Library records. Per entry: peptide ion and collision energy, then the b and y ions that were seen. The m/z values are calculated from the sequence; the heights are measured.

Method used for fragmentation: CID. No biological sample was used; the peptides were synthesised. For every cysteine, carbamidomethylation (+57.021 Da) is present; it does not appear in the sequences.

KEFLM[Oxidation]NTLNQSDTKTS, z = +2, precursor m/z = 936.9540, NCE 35
<pre>
- 1744.806	4 [y15]
- 1615.763	5 [y14]
- 1538.716	16 [b13]
- 1468.695	4 [y13]
- 1437.668	43 [b12]
- 1355.611	11 [y12]
- 1322.641	9 [b11]
- 1235.609	18 [b10]
- 1208.575	12 [y11]
- 1107.550	14 [b9]
- 1094.532	11 [y10]
- 993.485	32 [y9]
- 884.433	100 [b15^2+]
- 880.401	30 [y8]
- 872.907	11 [y15^2+]
- 833.909	12 [b14^2+]
- 808.385	4 [y14^2+]
- 779.376	5 [b6]
- 769.861	9 [b13^2+]
- 766.358	23 [y7]
- 734.851	5 [y13^2+]
- 719.338	4 [b12^2+]
- 665.333	5 [b5]
- 638.299	11 [y6]
- 551.267	4 [y5]
- 518.297	7 [b4]
- 436.240	16 [y4]
- 405.213	2 [b3]
- 335.193	5 [y3]
</pre>

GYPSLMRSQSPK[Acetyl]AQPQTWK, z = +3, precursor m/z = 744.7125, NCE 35
<pre>
- 1212.637	11 [y10]
- 1125.605	17 [y9]
- 1107.525	28 [b10]
- 1043.512	17 [b18^2+]
- 1028.552	6 [y8]
- 1020.493	17 [b9]
- 1006.523	89 [y17^2+]
- 957.996	22 [y16^2+]
- 950.473	11 [b17^2+]
- 914.480	17 [y15^2+]
- 899.949	11 [b16^2+]
- 892.435	6 [b8]
- 858.447	78 [y7]
- 835.920	6 [b15^2+]
- 805.403	6 [b7]
- 792.418	11 [y13^2+]
- 787.410	44 [y6]
- 723.364	44 [b13^2+]
- 714.367	17 [y12^2+]
- 687.845	28 [b12^2+]
- 670.852	17 [y11^2+]
- 659.351	100 [y5]
- 649.301	11 [b6]
- 606.822	28 [y10^2+]
- 602.793	6 [b11^2+]
- 563.306	83 [y9^2+]
- 562.298	6 [y4]
- 554.266	22 [b10^2+]
- 518.261	17 [b5]
- 510.750	6 [b9^2+]
- 446.721	6 [b8^2+]
- 405.177	6 [b4]
- 318.145	6 [b3]
</pre>

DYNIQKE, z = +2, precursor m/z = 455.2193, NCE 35
<pre>
- 794.404	1 [y6]
- 762.378	35 [b6]
- 634.283	42 [b5]
- 631.341	100 [y5]
- 517.298	37 [y4]
- 506.225	48 [b4]
- 404.214	58 [y3]
- 397.706	6 [y6^2+]
- 393.140	29 [b3]
- 381.693	18 [b6^2+]
- 316.174	2 [y5^2+]
- 279.098	39 [b2]
- 276.155	44 [y2]
- 259.153	2 [y4^2+]
- 148.060	23 [y1]
</pre>

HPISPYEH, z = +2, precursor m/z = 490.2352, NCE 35
<pre>
- 842.404	28 [y7]
- 824.394	21 [b7]
- 745.352	25 [y6]
- 695.351	3 [b6]
- 632.267	18 [y5]
- 545.235	8 [y4]
- 448.183	1 [y3]
- 435.235	2 [b4]
- 421.706	100 [y7^2+]
- 412.701	6 [b7^2+]
- 348.203	2 [b3]
- 285.119	2 [y2]
- 266.648	3 [b5^2+]
- 235.119	30 [b2]
- 156.077	12 [y1]
</pre>

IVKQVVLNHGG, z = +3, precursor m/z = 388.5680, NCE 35
<pre>
- 667.450	5 [b6]
- 596.315	9 [y6]
- 568.382	22 [b5]
- 525.806	27 [y10^2+]
- 516.322	3 [b9^2+]
- 497.247	77 [y5]
- 476.272	100 [y9^2+]
- 469.313	3 [b4]
- 348.195	1 [y7^2+]
- 341.255	1 [b3]
- 334.229	28 [b6^2+]
- 298.661	7 [y6^2+]
- 284.694	7 [b5^2+]
- 270.120	2 [y3]
- 249.127	12 [y5^2+]
- 213.160	14 [b2]
</pre>

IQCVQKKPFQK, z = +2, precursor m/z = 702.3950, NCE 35
<pre>
- 1257.677	5 [b10]
- 1162.640	42 [y9]
- 1129.619	9 [b9]
- 1002.609	23 [y8]
- 982.550	5 [b8]
- 903.541	23 [y7]
- 885.497	81 [b7]
- 775.482	26 [y6]
- 757.403	26 [b6]
- 647.388	42 [y5]
- 645.853	19 [y10^2+]
- 629.308	56 [b5]
- 581.824	70 [y9^2+]
- 565.313	5 [b9^2+]
- 519.293	100 [y4]
- 501.808	7 [y8^2+]
- 501.249	23 [b4]
- 422.240	7 [y3]
- 402.181	23 [b3]
- 388.245	12 [y6^2+]
- 275.171	5 [y2]
- 242.150	14 [b2]
</pre>